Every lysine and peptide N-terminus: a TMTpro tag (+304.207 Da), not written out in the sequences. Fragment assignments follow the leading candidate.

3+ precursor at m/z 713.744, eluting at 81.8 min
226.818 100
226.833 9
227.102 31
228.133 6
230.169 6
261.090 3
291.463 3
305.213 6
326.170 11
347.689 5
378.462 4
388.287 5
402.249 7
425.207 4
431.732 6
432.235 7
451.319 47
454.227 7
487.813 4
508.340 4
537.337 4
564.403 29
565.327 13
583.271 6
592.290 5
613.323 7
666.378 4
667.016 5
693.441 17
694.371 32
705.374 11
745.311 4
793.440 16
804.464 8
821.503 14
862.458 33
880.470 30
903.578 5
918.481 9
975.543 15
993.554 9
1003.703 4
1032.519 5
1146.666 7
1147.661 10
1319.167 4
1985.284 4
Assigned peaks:
m/z 451.32: y1
m/z 862.46: b5-18
m/z 694.37: b3
m/z 227.10: PE internal
m/z 880.47: b5
m/z 564.40: y2
m/z 693.44: y3
m/z 793.44: b4
m/z 975.54: b6-18
m/z 821.50: y4
m/z 565.33: b2
m/z 326.17: PEV internal
m/z 1147.66: y7 iso1
m/z 993.55: b6
m/z 1146.67: y7
m/z 402.25: y4-18^2
m/z 454.23: PEVQ internal
m/z 583.27: PEVQE internal
m/z 228.13: VQ internal
m/z 305.21: whole tag
m/z 666.38: a3
m/z 537.34: a2
Peptide candidates:
* PYEVSIPEVQELK, 99%
Mods: only the fixed ones | Formula: C86[13C]14H161N17[15N]4O29 | Matched intensity: 60% | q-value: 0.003 | Taxon: Bdellovibrio bacteriovorus | Observed mass: 2138.210 Da

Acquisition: Enzyme used for proteolysis: trypsin. The measurements were made on Orbitrap Fusion Lumos.